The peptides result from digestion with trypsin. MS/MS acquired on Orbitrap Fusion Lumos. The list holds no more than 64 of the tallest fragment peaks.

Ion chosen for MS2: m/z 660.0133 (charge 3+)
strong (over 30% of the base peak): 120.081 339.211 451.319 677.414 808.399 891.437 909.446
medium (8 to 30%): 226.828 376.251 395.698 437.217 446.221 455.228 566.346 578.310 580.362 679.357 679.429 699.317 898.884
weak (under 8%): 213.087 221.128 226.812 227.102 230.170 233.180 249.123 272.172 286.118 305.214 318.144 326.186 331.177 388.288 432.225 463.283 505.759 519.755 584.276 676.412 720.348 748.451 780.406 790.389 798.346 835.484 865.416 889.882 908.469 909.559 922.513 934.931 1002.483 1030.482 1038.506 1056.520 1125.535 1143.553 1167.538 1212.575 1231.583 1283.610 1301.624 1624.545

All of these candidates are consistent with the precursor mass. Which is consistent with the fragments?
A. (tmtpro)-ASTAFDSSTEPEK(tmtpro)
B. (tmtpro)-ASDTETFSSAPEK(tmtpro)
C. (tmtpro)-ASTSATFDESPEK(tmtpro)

Candidate B, (tmtpro)-ASDTETFSSAPEK(tmtpro).

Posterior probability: 0.99
Assigned peaks: imm(F) at 120.08, int. TF-28 at 221.13, int. PE at 227.10, int. TF at 249.12, tag ion at 305.21, y3^2+ at 339.21, b1 at 376.25, y1 at 451.32, b2 at 463.28, b3 at 578.31, y2 at 580.36, y3 at 677.41, b4 at 679.36, y4 at 748.45, a5 at 780.41, b5-18 at 790.39, b5 at 808.40, y5 at 835.48, b6-18 at 891.44, b6 at 909.45, y6 at 922.51, b7-18 at 1038.51, b7 at 1056.52, b8-18 at 1125.54, b8 at 1143.55, b9-18 at 1212.58, b10-18 at 1283.61, b10 at 1301.62